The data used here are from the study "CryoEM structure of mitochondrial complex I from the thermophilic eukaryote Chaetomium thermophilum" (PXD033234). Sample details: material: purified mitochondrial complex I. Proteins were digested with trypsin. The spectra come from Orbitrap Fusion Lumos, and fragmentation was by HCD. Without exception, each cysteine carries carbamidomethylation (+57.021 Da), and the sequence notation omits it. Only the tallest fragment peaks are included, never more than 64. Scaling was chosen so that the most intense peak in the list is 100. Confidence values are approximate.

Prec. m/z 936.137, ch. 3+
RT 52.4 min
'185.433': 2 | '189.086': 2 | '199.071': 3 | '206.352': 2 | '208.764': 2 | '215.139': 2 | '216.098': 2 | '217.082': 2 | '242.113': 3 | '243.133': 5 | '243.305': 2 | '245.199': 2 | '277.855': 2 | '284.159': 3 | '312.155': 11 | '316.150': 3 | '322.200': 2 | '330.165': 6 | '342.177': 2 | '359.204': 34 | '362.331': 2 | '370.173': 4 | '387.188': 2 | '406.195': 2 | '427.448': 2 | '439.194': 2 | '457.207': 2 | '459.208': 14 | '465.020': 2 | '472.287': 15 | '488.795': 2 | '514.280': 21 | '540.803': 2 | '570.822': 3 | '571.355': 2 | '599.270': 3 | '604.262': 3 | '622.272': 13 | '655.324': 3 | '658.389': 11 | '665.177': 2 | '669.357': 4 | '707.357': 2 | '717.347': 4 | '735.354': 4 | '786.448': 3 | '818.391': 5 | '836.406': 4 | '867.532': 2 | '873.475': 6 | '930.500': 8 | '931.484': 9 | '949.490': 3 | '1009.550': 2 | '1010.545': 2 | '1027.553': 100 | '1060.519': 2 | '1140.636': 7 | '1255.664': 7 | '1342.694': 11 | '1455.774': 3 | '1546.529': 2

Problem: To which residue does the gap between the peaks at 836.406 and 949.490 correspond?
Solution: They sit 113.084 apart, and that matches leucine or isoleucine (L/I) (residue mass 113.084).

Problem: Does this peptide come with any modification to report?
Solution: None.

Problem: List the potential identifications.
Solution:
  DTLEYITLEDSALSDLPGSQSVLPSR, 99%

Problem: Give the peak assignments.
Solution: 189.086 -> a2, 199.071 -> b2-H2O, 215.139 -> TL internal, 216.098 -> SQ internal, 217.082 -> b2, 242.113 -> PGS internal, 243.133 -> LE internal, 312.155 -> b3-H2O, 316.150 -> LSD internal, 330.165 -> b3, 342.177 -> y3-NH3, 359.204 -> y3, 370.173 -> PGSQ internal, 387.188 -> DSAL internal, 406.195 -> LEY internal, 457.207 -> PGSQS internal, 459.208 -> b4, 472.287 -> y4, 514.280 -> y10^2, 570.822 -> y11^2, 571.355 -> y5, 604.262 -> b5-H2O, 622.272 -> b5, 658.389 -> y6, 707.357 -> a6, 717.347 -> b6-H2O, 735.354 -> b6, 786.448 -> y7, 818.391 -> b7-H2O, 836.406 -> b7, 873.475 -> y8, 930.500 -> y9, 931.484 -> b8-H2O, 949.490 -> b8, 1009.550 -> y10-H2O, 1010.545 -> y10-H2O isotope, 1027.553 -> y10, 1060.519 -> b9-H2O, 1140.636 -> y11, 1255.664 -> y12, 1342.694 -> y13, 1455.774 -> y14